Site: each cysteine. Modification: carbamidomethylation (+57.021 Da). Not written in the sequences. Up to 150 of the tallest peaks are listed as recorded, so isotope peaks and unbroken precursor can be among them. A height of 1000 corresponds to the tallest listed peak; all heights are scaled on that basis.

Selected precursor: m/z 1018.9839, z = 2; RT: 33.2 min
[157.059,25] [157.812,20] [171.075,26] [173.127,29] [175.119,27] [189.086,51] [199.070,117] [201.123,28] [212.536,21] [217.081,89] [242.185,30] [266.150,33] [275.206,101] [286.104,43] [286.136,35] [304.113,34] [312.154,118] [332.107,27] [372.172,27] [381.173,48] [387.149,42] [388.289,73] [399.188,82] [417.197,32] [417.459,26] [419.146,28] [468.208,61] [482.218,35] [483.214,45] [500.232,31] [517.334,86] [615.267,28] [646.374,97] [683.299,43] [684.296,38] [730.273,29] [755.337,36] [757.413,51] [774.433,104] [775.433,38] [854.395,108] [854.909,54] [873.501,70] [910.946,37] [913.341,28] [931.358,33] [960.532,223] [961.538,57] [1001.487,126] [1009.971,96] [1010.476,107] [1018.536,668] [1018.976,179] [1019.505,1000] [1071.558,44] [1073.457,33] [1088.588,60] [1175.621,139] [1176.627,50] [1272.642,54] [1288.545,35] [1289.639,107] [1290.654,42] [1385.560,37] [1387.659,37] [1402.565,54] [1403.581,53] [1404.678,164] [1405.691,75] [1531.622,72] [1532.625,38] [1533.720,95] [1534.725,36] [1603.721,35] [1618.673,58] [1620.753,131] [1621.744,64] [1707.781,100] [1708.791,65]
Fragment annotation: y2 +KK (275.21), y3 +L (388.29), y4 +E (517.33), y5 +E (646.37), y6 +Q (774.43), y7 +V (873.50), y8 +S (960.53), y9 +Q (1088.59), y10 +S (1175.62), y12 +DN (1404.68), y13 +E (1533.72), y14 +S (1620.75), y15 +S (1707.78), y15²⁺ (854.40), y16²⁺ +L (910.95), b2 +ES (217.08), b4 +LS (417.20), y6-NH3 (757.41), y9-NH3 (1071.56), y11-NH3 (1272.64), y12-NH3 (1387.66), y14-NH3 (1603.72), b2-H2O (199.07), b3-H2O (312.15), b4-H2O (399.19), b6-H2O (615.27), b7-H2O (730.27), b9-H2O (931.36), a2 (189.09), precursor-H2O²⁺ (1009.97), precursor²⁺ (1018.98), internal SL-CO (173.13), internal SL (201.12), internal LK (242.19), internal SSE-H2O (286.10), internal SSE (304.11), internal SED (332.11), internal EEL (372.17), internal QEE (387.15), internal QEEL (500.23), y6 13C (775.43), y8 13C (961.54), precursor-H2O²⁺ 13C (1010.48), y10 13C (1176.63), y12 13C (1405.69), y13 13C (1534.73), y14 13C (1621.74), y15 13C (1708.79)
Candidate: ESLSSEDNSQSVQEELKK, 99%
Precursor mass error: -0.7 ppm
Share of listed intensity explained: 54%
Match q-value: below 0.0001
Species: Homo sapiens
Precursor neutral mass: 2035.953 Da
Stretches of unproven order: E1-S2, D7-N8

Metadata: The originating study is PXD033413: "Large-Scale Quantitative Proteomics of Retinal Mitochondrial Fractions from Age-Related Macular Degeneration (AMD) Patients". In terms of species, the sample is from Homo sapiens. Sample details: material: retinal pigment epithelium, organelle-enriched fraction; clinical group: no AMD (Minnesota Grading System stage 1). Digestion of the proteins employed trypsin. Which instrument? Orbitrap Fusion Lumos.